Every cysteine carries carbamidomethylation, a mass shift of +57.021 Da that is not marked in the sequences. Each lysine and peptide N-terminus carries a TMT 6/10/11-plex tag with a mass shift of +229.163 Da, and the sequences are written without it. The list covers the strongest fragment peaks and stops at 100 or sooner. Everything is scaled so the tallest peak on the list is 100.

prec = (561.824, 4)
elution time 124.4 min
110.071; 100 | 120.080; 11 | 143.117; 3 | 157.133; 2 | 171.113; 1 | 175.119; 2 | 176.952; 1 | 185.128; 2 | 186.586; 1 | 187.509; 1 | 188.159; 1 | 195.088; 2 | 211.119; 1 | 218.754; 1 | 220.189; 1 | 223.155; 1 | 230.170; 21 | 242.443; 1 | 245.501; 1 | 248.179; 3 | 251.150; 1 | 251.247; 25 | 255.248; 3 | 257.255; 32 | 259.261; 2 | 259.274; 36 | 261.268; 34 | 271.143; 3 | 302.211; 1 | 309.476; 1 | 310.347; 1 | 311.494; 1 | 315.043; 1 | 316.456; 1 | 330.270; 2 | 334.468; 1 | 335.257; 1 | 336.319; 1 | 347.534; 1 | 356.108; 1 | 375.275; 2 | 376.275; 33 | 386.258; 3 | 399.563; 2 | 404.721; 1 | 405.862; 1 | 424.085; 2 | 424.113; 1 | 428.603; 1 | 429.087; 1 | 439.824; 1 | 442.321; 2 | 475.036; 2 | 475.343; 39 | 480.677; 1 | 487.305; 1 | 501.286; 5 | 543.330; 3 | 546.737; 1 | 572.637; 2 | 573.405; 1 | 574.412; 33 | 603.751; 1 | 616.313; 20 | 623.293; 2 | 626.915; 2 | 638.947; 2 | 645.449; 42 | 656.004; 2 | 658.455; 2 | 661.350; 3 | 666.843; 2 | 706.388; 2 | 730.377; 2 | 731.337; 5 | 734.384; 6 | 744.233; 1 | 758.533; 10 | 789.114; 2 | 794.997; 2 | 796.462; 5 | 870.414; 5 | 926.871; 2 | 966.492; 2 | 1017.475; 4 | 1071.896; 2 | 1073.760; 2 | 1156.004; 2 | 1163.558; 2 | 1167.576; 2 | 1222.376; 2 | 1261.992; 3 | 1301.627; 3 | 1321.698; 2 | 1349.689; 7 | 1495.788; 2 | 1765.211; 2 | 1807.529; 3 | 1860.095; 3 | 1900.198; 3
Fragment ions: imm(H) 110.071; imm(F) 120.080; AV-CO internal 143.117; LA-CO internal 157.133; AV internal 171.113; LA internal 185.128; HL-CO internal 223.155; whole tag 230.170; HL internal 251.150; y1 376.275; b2 386.258; y2 475.343; b3 501.286; y3 574.412; b4 616.313; y4 645.449; b5 731.337; y5 758.533; b6-NH3 870.414; b7-NH3 1017.475; a10 1321.698; b10 1349.689
Proposed sequence: GVDDDRFITTHLAVVK [99%]
Modifications: only the fixed ones
Molecular formula: C95[13C]8H168N24[15N]2O29
Theoretical neutral mass: 2243.2680 Da
Intensity explained: 57%
Cleavages seen: 10 of 15
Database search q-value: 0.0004

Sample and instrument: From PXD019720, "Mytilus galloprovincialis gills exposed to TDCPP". The analysed material came from Mytilus galloprovincialis. Sample conditions: run type: fraction series; material: gills; mixed conditions: control, solvent control (acetone) and TDCPP 10 µg/L at 7 and 28 days; extract: high pH reversed-phase peptide fraction; fraction: fraction 5. Cleaved with trypsin. The mass spectrometer was LTQ Orbitrap Elite.